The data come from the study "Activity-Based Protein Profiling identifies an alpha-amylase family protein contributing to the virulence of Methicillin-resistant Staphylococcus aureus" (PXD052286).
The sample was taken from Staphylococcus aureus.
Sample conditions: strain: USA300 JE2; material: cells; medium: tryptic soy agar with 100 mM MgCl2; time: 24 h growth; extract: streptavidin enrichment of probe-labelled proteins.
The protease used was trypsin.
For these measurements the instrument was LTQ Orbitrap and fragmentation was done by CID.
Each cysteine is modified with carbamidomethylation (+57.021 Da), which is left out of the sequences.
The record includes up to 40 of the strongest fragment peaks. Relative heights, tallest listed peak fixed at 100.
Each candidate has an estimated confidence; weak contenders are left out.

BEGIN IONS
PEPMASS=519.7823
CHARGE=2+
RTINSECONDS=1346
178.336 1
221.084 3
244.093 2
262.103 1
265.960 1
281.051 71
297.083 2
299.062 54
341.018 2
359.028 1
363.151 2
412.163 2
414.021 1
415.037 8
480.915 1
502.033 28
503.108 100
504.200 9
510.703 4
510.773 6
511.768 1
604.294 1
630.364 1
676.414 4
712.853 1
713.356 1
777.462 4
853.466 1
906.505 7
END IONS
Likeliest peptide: IALHQLTEN
Confidence: likely
Observed mass: 1037.550 Da
Matched peaks: 262.103 y2, 363.151 y3, 604.294 y5, 676.414 b6, 777.462 b7, 906.505 b8, 244.093 y2-18, 510.773 p-18^2